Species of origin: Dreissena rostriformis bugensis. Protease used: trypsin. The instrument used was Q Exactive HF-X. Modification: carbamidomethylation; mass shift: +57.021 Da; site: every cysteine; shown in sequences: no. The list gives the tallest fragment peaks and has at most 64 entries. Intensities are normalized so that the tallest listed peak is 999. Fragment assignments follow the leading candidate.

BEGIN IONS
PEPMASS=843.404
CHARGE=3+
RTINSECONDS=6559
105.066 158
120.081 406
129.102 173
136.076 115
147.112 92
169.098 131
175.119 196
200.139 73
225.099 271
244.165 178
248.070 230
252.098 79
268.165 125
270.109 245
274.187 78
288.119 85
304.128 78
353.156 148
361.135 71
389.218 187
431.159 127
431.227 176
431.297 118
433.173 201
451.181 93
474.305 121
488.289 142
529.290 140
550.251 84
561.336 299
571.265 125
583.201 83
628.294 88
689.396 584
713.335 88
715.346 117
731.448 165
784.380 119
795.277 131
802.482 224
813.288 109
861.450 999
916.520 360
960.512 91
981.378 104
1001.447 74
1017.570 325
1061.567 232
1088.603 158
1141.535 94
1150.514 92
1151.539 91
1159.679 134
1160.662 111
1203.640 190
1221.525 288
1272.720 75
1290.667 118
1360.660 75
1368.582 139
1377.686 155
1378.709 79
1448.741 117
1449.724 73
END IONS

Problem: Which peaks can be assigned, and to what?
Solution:
y6	689.396
imm F	120.081
y8	916.520
y9	1017.570
y5	561.336
int(DAT-H2O)	270.109
b2	248.070
y7	802.482
y1	175.119
y11	1203.640
y10	1088.603
y13	1377.686
b7-H2O	795.277
int(PAV)	268.165
y4	474.305
y12	1290.667
y14	1448.741
b7	813.288
b9	981.378
int(DAT)	288.119
b5	583.201
y2	274.187
y13-NH3	1360.660
int(ASSD)	361.135

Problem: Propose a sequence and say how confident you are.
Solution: SCFGMTEPAVASSDATNIQSSIVR
How sure: 90%

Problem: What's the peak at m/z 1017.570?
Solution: Peak m/z 1017.570 -> y9: the last 9 residues (TNIQSSIVR), charge 1+.

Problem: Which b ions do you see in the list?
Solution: b2, b5, b7 and b9.

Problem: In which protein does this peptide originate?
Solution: Acyl-CoA dehydrogenase (DPMN_187919, A0A9D4DPW6, Dreissena polymorpha), residues 145 to 168.